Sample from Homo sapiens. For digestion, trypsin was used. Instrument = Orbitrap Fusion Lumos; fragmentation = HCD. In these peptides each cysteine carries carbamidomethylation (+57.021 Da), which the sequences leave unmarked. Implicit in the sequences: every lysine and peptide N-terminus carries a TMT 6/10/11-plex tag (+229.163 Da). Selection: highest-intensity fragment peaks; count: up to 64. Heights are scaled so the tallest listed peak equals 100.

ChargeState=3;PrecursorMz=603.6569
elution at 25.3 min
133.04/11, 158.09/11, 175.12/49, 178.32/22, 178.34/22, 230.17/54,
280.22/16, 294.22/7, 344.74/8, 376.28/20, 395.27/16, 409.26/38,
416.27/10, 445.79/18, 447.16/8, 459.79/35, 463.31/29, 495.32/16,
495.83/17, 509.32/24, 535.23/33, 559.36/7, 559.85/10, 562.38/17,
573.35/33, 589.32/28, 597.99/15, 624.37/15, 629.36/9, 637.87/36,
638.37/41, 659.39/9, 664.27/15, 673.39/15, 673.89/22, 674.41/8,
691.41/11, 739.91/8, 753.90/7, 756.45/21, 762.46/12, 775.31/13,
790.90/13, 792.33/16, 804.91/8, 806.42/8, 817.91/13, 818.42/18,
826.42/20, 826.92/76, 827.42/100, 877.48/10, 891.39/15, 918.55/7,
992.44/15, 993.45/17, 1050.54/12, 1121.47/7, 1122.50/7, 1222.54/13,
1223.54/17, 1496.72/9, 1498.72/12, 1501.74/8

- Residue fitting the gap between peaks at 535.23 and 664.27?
  Between the peaks lies a gap of 129.04, matching glutamate (E), for which the residue mass is 129.04.

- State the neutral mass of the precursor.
  1807.949 Da, found by subtracting 1.00728 from the m/z and multiplying the difference by 3.

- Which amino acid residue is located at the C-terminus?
  Arginine, symbol R.

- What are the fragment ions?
  y1 +R (175.12); y4 +ACE (535.23); y5 +E (664.27); y6 +Q (792.33); y7 +V (891.39); y8 +T (992.44); y10 +TE (1222.54); b1²⁺ +K (294.22); b2²⁺ +T (344.74); b3²⁺ +E (409.26); b4 +T (918.55); b4²⁺ (459.79); b5²⁺ +V (509.32); b6²⁺ +Q (573.35); b7²⁺ +E (637.87); b8²⁺ +A (673.39); b10²⁺ +CE (817.91); y1-NH3 (158.09); y3-NH3 (447.16); y6-NH3 (775.31); b7-NH3²⁺ (629.36); parent-NH3³⁺ (597.99); imm(C(cam)) (133.04); tag ion (230.17); b7²⁺ iso1 (638.37); b8²⁺ iso1 (673.89); y8 iso1 (993.45); y10 iso1 (1223.54)

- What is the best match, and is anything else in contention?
  KTETVQEACER (firm)